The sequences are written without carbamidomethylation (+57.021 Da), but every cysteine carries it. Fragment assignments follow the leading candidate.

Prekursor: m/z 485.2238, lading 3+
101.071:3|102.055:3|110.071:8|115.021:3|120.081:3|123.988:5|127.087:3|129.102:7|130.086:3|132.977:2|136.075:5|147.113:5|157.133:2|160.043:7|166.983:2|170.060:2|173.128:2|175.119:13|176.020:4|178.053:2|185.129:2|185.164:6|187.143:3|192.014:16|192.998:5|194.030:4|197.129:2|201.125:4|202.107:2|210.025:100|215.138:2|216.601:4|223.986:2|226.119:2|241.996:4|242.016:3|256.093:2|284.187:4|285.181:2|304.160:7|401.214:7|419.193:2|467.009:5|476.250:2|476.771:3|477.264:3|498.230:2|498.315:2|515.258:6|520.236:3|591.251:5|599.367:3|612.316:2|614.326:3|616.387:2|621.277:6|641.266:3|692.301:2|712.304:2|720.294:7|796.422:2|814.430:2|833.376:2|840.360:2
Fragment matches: 175.119 y1, 304.160 y2, 419.193 y3, 520.236 y4, 621.277 y5, 591.251 b5, 720.294 b6, 833.376 b7, 692.301 a6, 102.055 Imm-E, 120.081 Imm-F
Best hit: RFDGDELTTDER - 0.90
Molecular formula: C59H92N18O25 | Intensity explained: 16% | Bonds covered: 7 of 11 | From protein: Zinc finger ZZ-type and EF-hand domain-containing protein 1 (Zzef1, Q5SSH7) | Protein positions: 2465-2476 | Protein's organism: Mus musculus | Precursor neutral mass: 1452.650 Da

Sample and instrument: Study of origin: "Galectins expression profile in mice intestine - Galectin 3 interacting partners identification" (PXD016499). Source species: Mus musculus. Sample conditions: strain: C57BL/6; material: jejunum enterocytes. The protease here was trypsin. Dissociation method: HCD.